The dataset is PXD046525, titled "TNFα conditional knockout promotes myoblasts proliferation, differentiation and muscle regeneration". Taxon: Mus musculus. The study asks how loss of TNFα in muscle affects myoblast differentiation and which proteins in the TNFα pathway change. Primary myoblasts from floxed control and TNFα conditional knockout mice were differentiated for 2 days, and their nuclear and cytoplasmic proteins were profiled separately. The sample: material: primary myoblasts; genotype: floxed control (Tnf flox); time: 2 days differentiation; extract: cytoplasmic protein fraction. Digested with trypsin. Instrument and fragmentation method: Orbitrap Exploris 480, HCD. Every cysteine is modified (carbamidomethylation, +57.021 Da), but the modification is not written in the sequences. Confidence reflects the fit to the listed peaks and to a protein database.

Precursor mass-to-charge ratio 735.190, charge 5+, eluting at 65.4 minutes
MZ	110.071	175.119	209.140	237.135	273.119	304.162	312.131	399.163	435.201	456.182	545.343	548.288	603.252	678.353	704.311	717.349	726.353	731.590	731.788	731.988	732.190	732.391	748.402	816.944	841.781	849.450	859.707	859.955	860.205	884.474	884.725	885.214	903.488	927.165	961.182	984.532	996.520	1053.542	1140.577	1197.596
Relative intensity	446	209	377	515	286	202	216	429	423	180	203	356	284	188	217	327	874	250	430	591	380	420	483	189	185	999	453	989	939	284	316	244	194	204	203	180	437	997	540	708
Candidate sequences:
1) HVGDLGNVTAGKDGVANVSIEDRVISLSGEHSIIGR (60%)
2) anything else (40%)
What each peak is:
175.12 y1
545.34 y5
884.47 y16^2
984.53 y18^2
841.78 y24^3
903.49 y26^3
927.17 y27^3
237.14 b2
209.14 a2
731.59 p-H2O^5
731.79 p-NH3^5
110.07 immonium H
731.99 p-NH3^5 isotope
732.19 p-NH3^5 2nd isotope
732.39 p-NH3^5 3rd isotope